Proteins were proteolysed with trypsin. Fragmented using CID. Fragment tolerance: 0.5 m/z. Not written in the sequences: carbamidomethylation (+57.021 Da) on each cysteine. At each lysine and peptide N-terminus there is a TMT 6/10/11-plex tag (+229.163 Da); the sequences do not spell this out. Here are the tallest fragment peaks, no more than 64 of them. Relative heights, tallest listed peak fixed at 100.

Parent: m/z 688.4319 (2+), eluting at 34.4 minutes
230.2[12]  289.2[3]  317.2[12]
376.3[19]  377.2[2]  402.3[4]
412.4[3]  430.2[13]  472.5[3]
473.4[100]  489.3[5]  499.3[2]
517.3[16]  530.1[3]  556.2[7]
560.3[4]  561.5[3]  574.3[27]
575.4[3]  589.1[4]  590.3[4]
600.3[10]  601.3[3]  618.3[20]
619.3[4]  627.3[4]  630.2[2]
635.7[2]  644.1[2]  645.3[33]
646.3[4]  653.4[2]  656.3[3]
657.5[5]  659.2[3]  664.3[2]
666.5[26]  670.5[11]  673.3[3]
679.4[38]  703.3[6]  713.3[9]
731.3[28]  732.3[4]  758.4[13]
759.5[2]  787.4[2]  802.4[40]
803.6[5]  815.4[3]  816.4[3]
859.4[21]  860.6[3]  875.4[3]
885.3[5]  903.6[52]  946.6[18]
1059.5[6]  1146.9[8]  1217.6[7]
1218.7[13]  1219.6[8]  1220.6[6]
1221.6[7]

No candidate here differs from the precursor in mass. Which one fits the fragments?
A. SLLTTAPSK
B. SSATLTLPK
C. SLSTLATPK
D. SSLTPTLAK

C
Matched ions (b and y): 11 for A, 6 for B, 16 for C and 11 for D.

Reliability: 0.99
Assigned peaks:
a1 289.2
b1 317.2
y1 376.3
y1 iso1 377.2
a2 402.3
b2 430.2
y2 473.4
a3 489.3
b3-H2O 499.3
b3 517.3
y3 574.3
y3 iso1 575.4
a4 590.3
b4-H2O 600.3
b4-H2O iso1 601.3
b4 618.3
b4 iso1 619.3
y4-H2O 627.3
y4 645.3
y4 iso1 646.3
parent-H2O²⁺ 679.4
b5-H2O 713.3
b5 731.3
b5 iso1 732.3
y5 758.4
y5 iso1 759.5
b6 802.4
y6 859.4
y6 iso1 860.6
b7 903.6
y7 946.6
y8 1059.5